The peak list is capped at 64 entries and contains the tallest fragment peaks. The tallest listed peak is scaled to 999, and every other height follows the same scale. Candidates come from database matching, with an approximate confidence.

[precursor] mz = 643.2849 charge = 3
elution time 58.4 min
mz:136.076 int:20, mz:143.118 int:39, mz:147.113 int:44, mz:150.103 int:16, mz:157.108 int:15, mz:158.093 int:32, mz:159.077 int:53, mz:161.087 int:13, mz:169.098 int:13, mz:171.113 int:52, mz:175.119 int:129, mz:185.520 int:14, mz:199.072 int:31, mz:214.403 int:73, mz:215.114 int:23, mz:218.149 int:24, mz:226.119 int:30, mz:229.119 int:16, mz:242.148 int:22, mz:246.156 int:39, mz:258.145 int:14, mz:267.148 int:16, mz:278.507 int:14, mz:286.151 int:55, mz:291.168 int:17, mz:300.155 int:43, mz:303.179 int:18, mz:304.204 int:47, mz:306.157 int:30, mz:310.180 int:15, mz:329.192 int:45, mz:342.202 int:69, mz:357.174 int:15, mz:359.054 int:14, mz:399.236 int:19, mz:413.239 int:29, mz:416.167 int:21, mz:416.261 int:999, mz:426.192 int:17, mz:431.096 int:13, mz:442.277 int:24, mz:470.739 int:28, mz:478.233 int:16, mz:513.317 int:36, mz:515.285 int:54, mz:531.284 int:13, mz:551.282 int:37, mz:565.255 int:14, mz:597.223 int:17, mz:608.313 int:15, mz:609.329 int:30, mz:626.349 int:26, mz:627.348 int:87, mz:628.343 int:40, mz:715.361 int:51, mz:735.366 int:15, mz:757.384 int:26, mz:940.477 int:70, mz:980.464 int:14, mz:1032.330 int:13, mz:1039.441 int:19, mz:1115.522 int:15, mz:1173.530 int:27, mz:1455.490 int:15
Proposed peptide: SAGDASHESGGGGTEDALGPR
Conf.: fairly confident, 90%
Runners-up: none in contention
Molecular formula: C75H118N26O34
Mass error: +1.3 ppm
Share of listed intensity explained: 15%
Cleavages seen: 7 of 20
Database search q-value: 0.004
Protein match: Formin-2 (FMN2, A0A8I3VXN3)
Species: Callithrix jacchus
Order taken from the database: S1-A2, G3-T14, G19-P20
Explained peaks: {"175.119": "y1+", "159.077": "b2+", "329.192": "y3+", "628.343": "y6+", "513.317": "y5+", "158.093": "y1-NH3+", "306.157": "y6-NH3++", "757.384": "y7+", "442.277": "y4+", "478.233": "y10-NH3++", "157.108": "y1-H2O+"}

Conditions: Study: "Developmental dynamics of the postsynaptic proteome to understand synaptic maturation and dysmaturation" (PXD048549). The study's record names Callithrix jacchus and Mus musculus. The sample: health: normal; time: adult; extract: postsynaptic density fraction. Digestion enzyme: trypsin. Instrument: Q Exactive HF-X, HCD.